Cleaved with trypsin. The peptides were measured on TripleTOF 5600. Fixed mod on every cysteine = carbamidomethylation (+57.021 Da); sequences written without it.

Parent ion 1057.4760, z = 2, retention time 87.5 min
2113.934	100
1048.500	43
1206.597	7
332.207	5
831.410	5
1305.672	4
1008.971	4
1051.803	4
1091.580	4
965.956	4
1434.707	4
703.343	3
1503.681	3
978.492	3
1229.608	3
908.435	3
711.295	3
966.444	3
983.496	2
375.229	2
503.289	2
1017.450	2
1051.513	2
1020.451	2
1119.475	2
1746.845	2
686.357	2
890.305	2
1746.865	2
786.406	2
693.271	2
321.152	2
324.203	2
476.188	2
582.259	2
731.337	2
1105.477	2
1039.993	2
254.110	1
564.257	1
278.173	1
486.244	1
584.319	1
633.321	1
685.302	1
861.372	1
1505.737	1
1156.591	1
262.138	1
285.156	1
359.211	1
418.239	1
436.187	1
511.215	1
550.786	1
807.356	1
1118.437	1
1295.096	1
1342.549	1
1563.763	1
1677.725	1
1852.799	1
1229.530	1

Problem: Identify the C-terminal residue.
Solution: Lysine, i.e. K.

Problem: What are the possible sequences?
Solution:
* EAS[Phospho]PSGAEVDLFQAEQLDK - 85%

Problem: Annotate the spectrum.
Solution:
y2	262.138
y3	375.229
y4	503.289
b6-H3PO4	511.215
b7-H3PO4	582.259
b8-H3PO4	711.295
y7	831.410
y17-H3PO4++	908.435
y8	978.492
y9	1091.580
b11-H2O	1118.437
y10	1206.597
y11	1305.672
y12	1434.707
y13	1505.737
y16	1746.845
b17	1852.799
prec	2113.934

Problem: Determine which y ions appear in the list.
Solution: y2, y3, y4, y7, y8, y9, y10, y11, y12, y13 and y16.

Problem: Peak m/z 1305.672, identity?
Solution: m/z 1305.672 is y11: the last 11 residues (VDLFQAEQLDK), charge 1+.